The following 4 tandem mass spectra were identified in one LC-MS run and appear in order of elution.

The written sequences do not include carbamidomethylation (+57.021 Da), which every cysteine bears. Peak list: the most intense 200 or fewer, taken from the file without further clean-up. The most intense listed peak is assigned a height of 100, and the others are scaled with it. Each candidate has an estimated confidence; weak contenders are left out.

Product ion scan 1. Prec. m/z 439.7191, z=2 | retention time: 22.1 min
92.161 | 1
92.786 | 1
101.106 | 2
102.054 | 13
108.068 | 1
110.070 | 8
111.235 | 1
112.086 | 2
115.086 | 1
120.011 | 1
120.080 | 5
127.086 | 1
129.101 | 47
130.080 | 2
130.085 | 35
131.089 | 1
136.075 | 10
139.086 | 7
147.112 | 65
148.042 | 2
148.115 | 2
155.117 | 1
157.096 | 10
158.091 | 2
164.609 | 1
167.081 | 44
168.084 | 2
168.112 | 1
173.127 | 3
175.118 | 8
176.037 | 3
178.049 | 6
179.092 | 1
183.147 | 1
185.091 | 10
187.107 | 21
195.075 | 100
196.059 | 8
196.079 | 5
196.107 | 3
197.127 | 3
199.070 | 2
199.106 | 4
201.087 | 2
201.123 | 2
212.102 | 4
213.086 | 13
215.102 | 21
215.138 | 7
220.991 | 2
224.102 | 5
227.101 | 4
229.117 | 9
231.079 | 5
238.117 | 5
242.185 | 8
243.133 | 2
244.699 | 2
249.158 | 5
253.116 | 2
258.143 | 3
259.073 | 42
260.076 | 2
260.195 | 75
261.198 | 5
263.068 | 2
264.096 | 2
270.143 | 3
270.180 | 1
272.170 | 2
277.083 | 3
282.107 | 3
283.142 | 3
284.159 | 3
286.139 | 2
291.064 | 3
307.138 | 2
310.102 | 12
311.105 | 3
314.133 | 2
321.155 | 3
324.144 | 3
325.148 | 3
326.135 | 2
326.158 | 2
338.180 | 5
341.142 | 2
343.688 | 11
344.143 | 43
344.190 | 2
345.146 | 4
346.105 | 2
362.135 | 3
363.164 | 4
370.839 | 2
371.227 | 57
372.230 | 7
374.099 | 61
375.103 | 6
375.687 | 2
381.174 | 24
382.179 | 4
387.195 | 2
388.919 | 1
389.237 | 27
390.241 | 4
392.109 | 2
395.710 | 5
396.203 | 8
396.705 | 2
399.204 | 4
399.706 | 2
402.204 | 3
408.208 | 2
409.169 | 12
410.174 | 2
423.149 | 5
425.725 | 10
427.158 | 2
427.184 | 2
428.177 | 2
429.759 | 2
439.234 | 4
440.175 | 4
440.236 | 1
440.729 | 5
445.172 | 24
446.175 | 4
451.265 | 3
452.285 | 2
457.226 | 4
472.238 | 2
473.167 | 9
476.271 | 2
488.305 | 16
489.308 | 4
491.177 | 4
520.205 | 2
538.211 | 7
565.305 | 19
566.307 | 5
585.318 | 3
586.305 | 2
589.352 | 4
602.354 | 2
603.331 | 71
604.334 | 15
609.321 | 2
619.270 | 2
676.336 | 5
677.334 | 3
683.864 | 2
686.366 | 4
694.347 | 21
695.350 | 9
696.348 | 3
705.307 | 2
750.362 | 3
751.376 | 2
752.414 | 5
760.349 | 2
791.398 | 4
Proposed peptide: SPENIYR (90%)
Modifications: none
Marked peaks:
102.054: immonium E
112.086: immonium R-NH3
136.075: immonium Y
157.096: a2
158.091: y1-NH3
167.081: b2-H2O
168.084: b2-H2O+i
175.118: y1
185.091: b2
286.139: a3
314.133: b3
321.155: y2-NH3
338.180: y2
387.195: y6-H2O²⁺
396.203: y6²⁺
396.705: y6²⁺+i
428.177: b4
451.265: y3
565.305: y4
566.307: y4+i
676.336: y5-H2O
677.334: y5-H2O+i
694.347: y5
695.350: y5+i
696.348: y5+2i
791.398: y6
Probably mixed in: EM(ox)DVEIK, charge 2, m/z 440.21; its peaks: y1 147.112, y2 260.195, b2 277.083, y3 389.237, b3 392.109, y4 488.305, b4 491.177, y5 603.331, y6 750.362

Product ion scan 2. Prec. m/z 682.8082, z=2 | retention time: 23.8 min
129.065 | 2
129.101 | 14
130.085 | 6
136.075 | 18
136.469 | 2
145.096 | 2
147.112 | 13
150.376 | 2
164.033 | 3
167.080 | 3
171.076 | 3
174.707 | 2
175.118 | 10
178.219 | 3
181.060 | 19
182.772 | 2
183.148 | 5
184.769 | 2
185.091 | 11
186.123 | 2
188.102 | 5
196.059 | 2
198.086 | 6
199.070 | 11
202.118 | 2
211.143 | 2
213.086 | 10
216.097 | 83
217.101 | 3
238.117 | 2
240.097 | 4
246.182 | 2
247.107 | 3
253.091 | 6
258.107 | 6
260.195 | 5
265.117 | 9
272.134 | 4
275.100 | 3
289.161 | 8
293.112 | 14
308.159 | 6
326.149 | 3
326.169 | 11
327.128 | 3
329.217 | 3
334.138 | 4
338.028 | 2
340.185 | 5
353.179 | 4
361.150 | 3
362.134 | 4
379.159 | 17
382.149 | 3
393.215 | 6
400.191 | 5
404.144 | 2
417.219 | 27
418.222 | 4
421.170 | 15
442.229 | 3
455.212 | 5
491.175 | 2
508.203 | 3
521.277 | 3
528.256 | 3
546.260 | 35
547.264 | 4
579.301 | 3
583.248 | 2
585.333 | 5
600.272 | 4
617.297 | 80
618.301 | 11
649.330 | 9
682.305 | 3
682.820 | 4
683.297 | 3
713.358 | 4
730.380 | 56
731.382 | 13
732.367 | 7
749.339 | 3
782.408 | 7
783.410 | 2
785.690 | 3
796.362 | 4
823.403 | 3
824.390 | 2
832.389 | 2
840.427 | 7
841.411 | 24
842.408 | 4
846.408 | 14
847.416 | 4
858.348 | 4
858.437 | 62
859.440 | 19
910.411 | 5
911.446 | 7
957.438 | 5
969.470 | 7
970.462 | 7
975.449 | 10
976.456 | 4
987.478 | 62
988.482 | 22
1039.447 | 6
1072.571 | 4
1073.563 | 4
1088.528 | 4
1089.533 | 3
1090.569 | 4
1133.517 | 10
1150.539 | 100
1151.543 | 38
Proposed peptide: DPLENM(ox)GAQM(ox)VK (90%)
Modifications: oxidation on M6 and oxidation on M10
Marked peaks:
129.101: y1-H2O
130.085: y1-NH3
147.112: y1
185.091: a2
213.086: b2
246.182: y2
308.159: b3-H2O
326.169: b3
329.217: y3-CH4SO
393.215: y3
455.212: b4
521.277: y4
585.333: y6-CH4SO
649.330: y6
732.367: y7-CH4SO
796.362: y7
846.408: y8-CH4SO
847.416: y8-CH4SO+i
910.411: y8
975.449: y9-CH4SO
976.456: y9-CH4SO+i
1039.447: y9
1088.528: y10-CH4SO
1089.533: y10-CH4SO+i

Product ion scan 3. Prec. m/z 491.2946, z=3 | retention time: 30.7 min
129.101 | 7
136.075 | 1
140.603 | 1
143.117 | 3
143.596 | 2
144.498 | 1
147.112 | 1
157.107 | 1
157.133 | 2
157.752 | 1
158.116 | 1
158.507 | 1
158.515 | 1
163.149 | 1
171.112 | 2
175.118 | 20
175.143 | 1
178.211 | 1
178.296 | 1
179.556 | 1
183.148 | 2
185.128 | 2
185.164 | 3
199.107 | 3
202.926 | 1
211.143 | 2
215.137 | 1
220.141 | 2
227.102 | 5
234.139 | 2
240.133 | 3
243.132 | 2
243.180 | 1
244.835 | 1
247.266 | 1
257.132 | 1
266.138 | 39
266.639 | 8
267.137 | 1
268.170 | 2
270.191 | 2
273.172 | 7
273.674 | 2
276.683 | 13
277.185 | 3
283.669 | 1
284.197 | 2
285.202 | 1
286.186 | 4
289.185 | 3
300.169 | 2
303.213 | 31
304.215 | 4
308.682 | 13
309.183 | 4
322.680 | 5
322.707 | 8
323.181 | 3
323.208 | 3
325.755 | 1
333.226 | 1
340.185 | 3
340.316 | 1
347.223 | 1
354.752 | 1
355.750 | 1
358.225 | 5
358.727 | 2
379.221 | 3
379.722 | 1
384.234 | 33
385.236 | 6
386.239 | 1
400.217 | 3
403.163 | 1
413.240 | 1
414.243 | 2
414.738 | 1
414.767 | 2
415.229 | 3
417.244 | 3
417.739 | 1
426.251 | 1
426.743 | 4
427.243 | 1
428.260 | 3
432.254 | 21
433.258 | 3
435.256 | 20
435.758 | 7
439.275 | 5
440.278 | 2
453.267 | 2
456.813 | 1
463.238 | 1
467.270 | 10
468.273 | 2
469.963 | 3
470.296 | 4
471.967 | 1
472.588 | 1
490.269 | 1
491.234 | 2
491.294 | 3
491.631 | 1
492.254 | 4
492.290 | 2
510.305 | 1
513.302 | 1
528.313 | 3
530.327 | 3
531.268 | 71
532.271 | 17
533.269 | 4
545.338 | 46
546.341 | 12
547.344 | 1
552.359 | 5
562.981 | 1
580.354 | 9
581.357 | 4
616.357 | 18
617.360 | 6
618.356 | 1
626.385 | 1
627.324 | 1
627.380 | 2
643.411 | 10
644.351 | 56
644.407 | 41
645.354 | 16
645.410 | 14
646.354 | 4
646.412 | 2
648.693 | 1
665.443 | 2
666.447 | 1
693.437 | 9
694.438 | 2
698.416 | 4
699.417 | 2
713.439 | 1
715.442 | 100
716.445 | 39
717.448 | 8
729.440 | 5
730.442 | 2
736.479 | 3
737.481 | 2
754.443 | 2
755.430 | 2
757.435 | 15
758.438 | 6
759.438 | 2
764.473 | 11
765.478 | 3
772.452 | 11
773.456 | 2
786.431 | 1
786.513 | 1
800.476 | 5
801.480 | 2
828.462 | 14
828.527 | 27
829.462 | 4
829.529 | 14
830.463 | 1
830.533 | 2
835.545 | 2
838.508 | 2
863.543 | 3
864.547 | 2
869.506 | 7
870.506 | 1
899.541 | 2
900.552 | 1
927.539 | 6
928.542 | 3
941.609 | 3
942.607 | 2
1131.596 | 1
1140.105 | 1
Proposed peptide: RLNM(ox)ILAVLEKR (99%)
Modifications: oxidation on M4
Marked peaks:
143.117: int(AV-CO)
143.596: y2-NH3²⁺
157.107: y1-H2O
157.133: int(LA-CO)
171.112: int(AV)
175.118: y1
185.128: int(LA)
215.137: int(LE-CO)
243.132: int(LE)
257.132: b4-H2O²⁺
266.138: b4²⁺
266.639: b4²⁺+i
270.191: b2
273.172: y4²⁺
273.674: y4²⁺+i
284.197: int(LAV)
285.202: y2-H2O
286.186: y2-NH3
303.213: y2
304.215: y2+i
322.680: b5²⁺
322.707: y5²⁺
323.181: b5²⁺+i
323.208: y5²⁺+i
358.225: y6²⁺
358.727: y6²⁺+i
379.221: b6²⁺
379.722: b6²⁺+i
384.234: b3
385.236: b3+i
386.239: b3+2i
413.240: int(AVLE)
414.243: y3-H2O
414.738: b7²⁺
414.767: y7²⁺
415.229: y3-NH3
432.254: y3
433.258: y3+i
467.270: b4-CH4SO
468.273: b4-CH4SO+i
469.963: precursor-CH4SO³⁺
470.296: int(VLEK)
491.294: precursor³⁺
491.631: precursor³⁺+i
528.313: y4-NH3
531.268: b4
532.271: b4+i
545.338: y4
546.341: y4+i
547.344: y4+2i
580.354: b5-CH4SO
581.357: b5-CH4SO+i
616.357: a5
617.360: a5+i
627.324: b5-NH3
627.380: y5-NH3
644.351: b5
644.407: y5
645.354: b5+i
645.410: y5+i
646.354: b5+2i
646.412: y5+2i
693.437: b6-CH4SO
694.438: b6-CH4SO+i
698.416: y6-NH3
699.417: y6-NH3+i
715.442: y6
716.445: y6+i
717.448: y6+2i
729.440: a6
730.442: a6+i
757.435: b6
758.438: b6+i
759.438: b6+2i
764.473: b7-CH4SO
765.478: b7-CH4SO+i
828.527: y7
829.529: y7+i
830.533: y7+2i
863.543: b8-CH4SO
864.547: b8-CH4SO+i
899.541: a8
900.552: a8+i
927.539: b8
928.542: b8+i
941.609: y8
942.607: y8+i

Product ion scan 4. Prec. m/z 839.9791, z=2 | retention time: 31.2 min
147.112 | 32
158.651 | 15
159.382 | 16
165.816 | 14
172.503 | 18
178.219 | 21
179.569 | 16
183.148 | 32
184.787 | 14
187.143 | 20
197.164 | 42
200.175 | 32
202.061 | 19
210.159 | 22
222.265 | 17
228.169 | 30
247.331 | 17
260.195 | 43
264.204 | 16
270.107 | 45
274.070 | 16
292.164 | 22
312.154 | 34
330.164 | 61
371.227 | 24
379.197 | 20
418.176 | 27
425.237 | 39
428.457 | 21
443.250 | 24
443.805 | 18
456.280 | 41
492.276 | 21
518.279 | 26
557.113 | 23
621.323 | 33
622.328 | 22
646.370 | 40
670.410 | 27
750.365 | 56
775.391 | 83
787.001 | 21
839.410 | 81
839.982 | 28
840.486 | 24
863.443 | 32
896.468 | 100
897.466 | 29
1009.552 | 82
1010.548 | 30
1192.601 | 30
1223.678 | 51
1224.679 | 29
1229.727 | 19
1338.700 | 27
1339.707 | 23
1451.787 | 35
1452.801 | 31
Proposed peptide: KVLDTIISYKEELK (99%)
Modifications: none
Marked peaks:
147.112: y1
200.175: a2
210.159: b2-H2O
228.169: b2
260.195: y2
312.154: int(LDT-H2O)
330.164: int(LDT)
371.227: y3-H2O
379.197: int(SYK)
443.250: int(LDTI)
456.280: b4
492.276: int(ISYK)
518.279: y4
646.370: y5
670.410: b6
839.982: precursor²⁺
840.486: precursor²⁺+i
896.468: y7
897.466: y7+i
1009.552: y8
1010.548: y8+i
1223.678: y10
1224.679: y10+i
1338.700: y11
1339.707: y11+i
1451.787: y12
1452.801: y12+i

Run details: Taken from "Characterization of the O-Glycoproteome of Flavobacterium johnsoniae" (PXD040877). Origin (species): Flavobacterium johnsoniae UW101. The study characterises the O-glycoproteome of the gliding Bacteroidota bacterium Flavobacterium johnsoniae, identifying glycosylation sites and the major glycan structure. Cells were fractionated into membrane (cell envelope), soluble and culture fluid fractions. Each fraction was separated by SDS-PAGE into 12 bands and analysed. Experimental condition: strain: UW101; material: soluble fraction; extract: SDS-PAGE gel bands, trypsin digest. Proteolytic enzyme: trypsin. The instrument in this experiment was Orbitrap Fusion Lumos.